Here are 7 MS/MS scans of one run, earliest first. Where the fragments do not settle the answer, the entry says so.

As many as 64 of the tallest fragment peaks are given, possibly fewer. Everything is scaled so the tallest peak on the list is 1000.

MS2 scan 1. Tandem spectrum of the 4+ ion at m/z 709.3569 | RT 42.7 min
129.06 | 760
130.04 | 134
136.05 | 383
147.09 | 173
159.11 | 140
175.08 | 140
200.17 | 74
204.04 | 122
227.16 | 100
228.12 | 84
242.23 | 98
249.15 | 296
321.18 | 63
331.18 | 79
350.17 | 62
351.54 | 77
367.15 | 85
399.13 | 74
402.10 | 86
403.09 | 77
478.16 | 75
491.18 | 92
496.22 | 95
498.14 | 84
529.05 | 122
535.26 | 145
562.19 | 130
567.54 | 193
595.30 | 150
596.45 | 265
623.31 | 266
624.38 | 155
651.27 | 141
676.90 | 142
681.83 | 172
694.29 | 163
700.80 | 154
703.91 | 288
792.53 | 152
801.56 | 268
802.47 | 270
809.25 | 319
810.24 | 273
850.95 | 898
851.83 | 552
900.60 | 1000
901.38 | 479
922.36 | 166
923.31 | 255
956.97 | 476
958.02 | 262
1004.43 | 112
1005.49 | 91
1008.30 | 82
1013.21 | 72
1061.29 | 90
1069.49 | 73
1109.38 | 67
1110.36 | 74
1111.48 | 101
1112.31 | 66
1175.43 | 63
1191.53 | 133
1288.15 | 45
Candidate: AGTEVKDGQHRYDGSVVILDAGAQYGK
Estimated probability: 0.90
Calculated monoisotopic mass: 2833.3995 Da
Bonds covered: 11 of 26
Protein match: GMP synthase [glutamine-hydrolyzing] (gmps.L, A0A1L8GAB6)
Order not fixed by the main ion series: A1-G2, T3-S15, G22-Q24
Explained peaks: 900.60 b17++, 850.95 b16++, 129.06 b2, 956.97 b18++, 136.05 Imm-Y, 809.25 y8, 801.56 b15++, 623.31 y6, 147.09 y1, 922.36 y9, 694.29 y7, 792.53 b15-H2O++, 204.04 y2, 1004.43 b19-H2O++, 367.15 y3, 331.18 a4, 478.16 y4-NH3, 350.17 y3-NH3

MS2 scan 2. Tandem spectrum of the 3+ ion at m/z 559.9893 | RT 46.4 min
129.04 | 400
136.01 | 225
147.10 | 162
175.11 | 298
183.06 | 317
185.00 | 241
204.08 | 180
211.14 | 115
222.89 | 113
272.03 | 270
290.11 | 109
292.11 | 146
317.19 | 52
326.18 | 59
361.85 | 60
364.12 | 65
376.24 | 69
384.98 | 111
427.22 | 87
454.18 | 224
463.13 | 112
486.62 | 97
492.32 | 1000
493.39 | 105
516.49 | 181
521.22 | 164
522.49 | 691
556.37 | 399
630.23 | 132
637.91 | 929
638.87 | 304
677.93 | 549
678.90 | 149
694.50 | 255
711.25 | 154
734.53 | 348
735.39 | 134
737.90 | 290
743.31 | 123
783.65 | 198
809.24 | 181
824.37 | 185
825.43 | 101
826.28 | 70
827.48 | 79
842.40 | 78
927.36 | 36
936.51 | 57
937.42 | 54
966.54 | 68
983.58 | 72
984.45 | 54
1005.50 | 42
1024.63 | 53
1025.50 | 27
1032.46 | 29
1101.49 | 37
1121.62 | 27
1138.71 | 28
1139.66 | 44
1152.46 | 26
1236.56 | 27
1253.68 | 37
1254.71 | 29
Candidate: IPLTDNSLIEKHLGK
Estimated probability: 0.50
Close rivals: IPLTDNSLIEKHIGK, 0.50
Explained peaks for the first candidate: 492.32 b13+++, 522.49 y14+++, 677.93 y12++, 129.04 y1-H2O, 734.53 y13++, 183.06 a2, 737.90 b13++, 454.18 y4, 824.37 y7, 204.08 y2, 147.10 y1, 711.25 y6, 292.11 y5++, 211.14 b2, 825.43 y7 iso1, 1024.63 y9, 317.19 y3, 1253.68 y11, 1254.71 y11 iso1, 1138.71 y10, 1121.62 y10-NH3, 1236.56 y11-NH3, 1025.50 y9 iso1

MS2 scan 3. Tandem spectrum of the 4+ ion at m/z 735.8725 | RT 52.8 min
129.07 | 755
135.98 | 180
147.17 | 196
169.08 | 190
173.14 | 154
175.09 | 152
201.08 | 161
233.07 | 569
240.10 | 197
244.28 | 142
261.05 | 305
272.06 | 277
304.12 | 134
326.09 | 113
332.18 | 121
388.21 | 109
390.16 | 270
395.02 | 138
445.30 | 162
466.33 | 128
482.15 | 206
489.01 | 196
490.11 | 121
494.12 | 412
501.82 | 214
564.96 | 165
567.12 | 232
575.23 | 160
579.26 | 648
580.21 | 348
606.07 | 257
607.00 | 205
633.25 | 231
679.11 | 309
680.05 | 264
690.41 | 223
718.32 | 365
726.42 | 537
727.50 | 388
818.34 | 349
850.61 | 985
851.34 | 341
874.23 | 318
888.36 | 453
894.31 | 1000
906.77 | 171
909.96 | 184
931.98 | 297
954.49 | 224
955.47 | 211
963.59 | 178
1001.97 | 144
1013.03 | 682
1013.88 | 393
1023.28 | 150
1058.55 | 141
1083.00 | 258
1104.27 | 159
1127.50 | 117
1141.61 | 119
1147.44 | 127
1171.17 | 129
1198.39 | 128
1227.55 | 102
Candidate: M[Oxidation]IEVLGEKPDLPEGPSDDLKADASNRK
Estimated probability: 0.50
Close rivals: M[Oxidation]IEVLGEKPDLPEGPSDDIKADASNRK, 0.50
Explained peaks for the first candidate: 894.31 y25+++, 850.61 y16++, 129.07 y1-H2O, 1013.03 y19++, 233.07 a2, 718.32 y20+++, 818.34 y23+++, 851.34 y24+++, 261.05 b2, 390.16 b3, 690.41 y6, 501.82 y9++, 147.17 y1, 564.96 b10++, 445.30 y8++, 575.23 y5, 1141.61 y21++

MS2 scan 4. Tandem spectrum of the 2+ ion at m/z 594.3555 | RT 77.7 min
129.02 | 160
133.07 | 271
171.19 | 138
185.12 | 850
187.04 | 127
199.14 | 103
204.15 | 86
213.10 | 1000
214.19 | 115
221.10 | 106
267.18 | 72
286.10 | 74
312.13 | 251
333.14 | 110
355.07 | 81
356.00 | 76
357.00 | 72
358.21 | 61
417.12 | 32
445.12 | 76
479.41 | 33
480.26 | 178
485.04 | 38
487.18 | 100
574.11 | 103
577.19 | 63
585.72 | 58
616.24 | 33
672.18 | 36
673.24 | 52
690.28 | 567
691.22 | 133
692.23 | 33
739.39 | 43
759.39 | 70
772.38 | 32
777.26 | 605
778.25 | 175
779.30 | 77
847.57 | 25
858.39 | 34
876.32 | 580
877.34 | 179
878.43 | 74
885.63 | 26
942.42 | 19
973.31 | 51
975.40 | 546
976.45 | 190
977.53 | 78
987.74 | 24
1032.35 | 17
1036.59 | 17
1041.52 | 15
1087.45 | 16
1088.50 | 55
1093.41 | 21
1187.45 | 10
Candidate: VLVVSPLFEGK
Estimated probability: 0.99
Calculated monoisotopic mass: 1186.6962 Da
Bonds covered: 8 of 10
Protein match: BolA family member 2 L homeolog (bola2.L, Q6GN90)
Order not fixed by the main ion series: P6-F8
Explained peaks: 213.10 b2, 185.12 a2, 777.26 y7, 876.32 y8, 690.28 y6, 975.40 y9, 312.13 b3, 976.45 y9 iso1, 877.34 y8 iso1, 480.26 y4 or b5-H2O, 778.25 y7 iso1, 129.02 y1-H2O, 691.22 y6 iso1, 187.04 y2-NH3, 333.14 y3, 204.15 y2, 759.39 y7-H2O, 577.19 b6-H2O, 1088.50 y10, 673.24 y6-NH3, 672.18 y6-H2O, 858.39 y8-H2O, 1041.52 b10

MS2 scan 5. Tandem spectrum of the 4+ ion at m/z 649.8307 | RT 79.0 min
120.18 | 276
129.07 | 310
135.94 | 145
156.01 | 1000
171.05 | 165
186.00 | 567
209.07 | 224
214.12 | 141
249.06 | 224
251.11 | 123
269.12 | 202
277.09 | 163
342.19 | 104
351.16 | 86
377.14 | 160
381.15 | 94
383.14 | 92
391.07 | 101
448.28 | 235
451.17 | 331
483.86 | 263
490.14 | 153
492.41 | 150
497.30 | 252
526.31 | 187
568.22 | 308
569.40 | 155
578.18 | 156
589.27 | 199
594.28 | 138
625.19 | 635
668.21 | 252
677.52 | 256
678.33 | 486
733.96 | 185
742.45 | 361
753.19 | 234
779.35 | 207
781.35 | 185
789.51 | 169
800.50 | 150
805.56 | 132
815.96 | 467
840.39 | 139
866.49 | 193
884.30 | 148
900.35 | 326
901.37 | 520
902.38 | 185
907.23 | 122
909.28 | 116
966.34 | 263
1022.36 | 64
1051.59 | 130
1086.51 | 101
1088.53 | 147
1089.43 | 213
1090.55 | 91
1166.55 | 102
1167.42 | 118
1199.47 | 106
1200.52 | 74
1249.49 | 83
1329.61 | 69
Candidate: NVKGPDGLNAFESTDNQAIKDLLH
Estimated probability: 0.99
Calculated monoisotopic mass: 2595.2929 Da
Bonds covered: 15 of 23
Order not fixed by the main ion series: N1-V2, G4-G7, N16-I19, D21-L22
Explained peaks: 156.01 y1, 625.19 y5, 186.00 a2, 678.33 y12++, 815.96 y14++, 742.45 y13++, 568.22 y15+++, 120.18 Imm-F, 966.34 b10, 483.86 b10++, 668.21 b7, 497.30 y4, 448.28 b9++, 249.06 y4++ or b5++, 269.12 y2, 526.31 y9++, 781.35 b8, 214.12 b2, 594.28 b6-NH3, 1051.59 y9, 251.11 y2-H2O, 342.19 b3, 1166.55 y10, 391.07 b8++, 381.15 b4-H2O, 1249.49 y11-H2O, 1329.61 b13

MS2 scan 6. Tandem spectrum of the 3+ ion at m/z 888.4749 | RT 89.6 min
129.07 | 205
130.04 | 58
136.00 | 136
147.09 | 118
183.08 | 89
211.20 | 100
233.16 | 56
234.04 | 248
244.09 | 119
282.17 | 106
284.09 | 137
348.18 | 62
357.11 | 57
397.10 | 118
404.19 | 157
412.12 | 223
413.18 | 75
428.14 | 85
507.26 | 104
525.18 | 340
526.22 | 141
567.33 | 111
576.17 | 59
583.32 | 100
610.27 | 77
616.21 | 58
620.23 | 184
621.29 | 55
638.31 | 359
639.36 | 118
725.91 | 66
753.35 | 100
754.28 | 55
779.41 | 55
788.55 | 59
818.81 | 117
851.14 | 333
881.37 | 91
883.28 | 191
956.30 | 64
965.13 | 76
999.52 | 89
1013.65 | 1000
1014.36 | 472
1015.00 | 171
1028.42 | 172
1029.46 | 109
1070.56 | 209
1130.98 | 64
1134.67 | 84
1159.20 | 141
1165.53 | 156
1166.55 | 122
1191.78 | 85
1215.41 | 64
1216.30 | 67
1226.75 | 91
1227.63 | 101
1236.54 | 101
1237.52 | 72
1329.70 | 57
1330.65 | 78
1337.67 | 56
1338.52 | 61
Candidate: LPADKIPYSLDLTAHFQSVYGISK
Estimated probability: 0.99
Calculated monoisotopic mass: 2662.4007 Da
Bonds covered: 20 of 23
Protein match: MGC83495 protein (vwa5a.2.L, Q6IND5)
Order not fixed by the main ion series: Y8-D11
Explained peaks: 1013.65 y18++, 638.31 b6, 525.18 b5, 851.14 y23+++, 234.04 y2, 1070.56 a10 or y19++, 129.07 y1-H2O, 620.23 b6-H2O, 1028.42 y9, 404.19 y4, 1165.53 y10, 1159.20 b21++, 526.22 b5 iso1, 284.09 y5++, 136.00 Imm-Y, 1166.55 y10 iso1, 397.10 b4, 147.09 y1, 639.36 b6 iso1, 818.81 b15++ or y22+++, 567.33 y5, 1029.46 y9 iso1, 282.17 b3, 507.26 b5-H2O, 1227.63 y22++, 1236.54 y11, 753.35 y7, 583.32 y10++ or y16-H2O+++, 211.20 b2, 881.37 y8, 183.08 a2, 999.52 b18++, 1191.78 y21++, 610.27 a6, 965.13 y17++, 1237.52 y11 iso1, 725.91 y13++, 1130.98 b20++, 1215.41 b22++, 1337.67 y12, 754.28 y7 iso1

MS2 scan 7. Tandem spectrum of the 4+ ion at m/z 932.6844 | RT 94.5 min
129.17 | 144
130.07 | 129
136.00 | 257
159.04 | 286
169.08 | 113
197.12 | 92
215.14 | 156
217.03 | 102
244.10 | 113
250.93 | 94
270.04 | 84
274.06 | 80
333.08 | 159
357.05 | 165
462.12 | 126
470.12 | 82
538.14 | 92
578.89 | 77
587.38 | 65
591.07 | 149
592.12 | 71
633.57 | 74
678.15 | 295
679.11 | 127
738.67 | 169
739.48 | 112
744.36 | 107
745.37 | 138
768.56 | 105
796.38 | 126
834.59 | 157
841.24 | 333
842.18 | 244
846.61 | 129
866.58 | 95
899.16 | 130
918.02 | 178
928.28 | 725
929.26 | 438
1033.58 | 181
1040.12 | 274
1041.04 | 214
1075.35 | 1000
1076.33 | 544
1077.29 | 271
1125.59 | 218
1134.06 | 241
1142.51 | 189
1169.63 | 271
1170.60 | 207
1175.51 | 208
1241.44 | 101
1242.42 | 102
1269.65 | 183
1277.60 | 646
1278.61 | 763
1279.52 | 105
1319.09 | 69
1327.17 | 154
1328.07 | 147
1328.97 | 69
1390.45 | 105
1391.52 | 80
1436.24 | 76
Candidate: WSTLVEDYGKELREGSLDSTATDVFSYSEEGEK
Estimated probability: 0.90
Calculated monoisotopic mass: 3726.7061 Da
Bonds covered: 13 of 32
Order not fixed by the main ion series: W1-S2, T3-V5, E6-D18, S19-T20, T22-D23, G31-K33
Explained peaks: 1075.35 y9, 928.28 y8, 1277.60 b23++, 1076.33 y9 iso1, 929.26 y8 iso1, 841.24 y7, 678.15 y6, 159.04 Imm-W, 1040.12 b18++, 1169.63 b21++, 136.00 Imm-Y, 1134.06 b20++, 357.05 b3-H2O, 333.08 y3, 1327.17 b24++, 591.07 y5, 679.11 y6 iso1, 462.12 y4, 1390.45 y12, 538.14 y9++, 470.12 b4-H2O, 274.06 b2, 1391.52 y12 iso1, 578.89 y10-H2O++, 592.12 y5 iso1, 587.38 b5

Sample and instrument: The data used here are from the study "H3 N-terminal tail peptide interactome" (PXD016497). Source organism: Xenopus laevis. The proteins had been digested by trypsin. For these measurements the instrument was Orbitrap Fusion and fragmentation was done by HCD. Fragment m/z values are accurate only to about 0.5.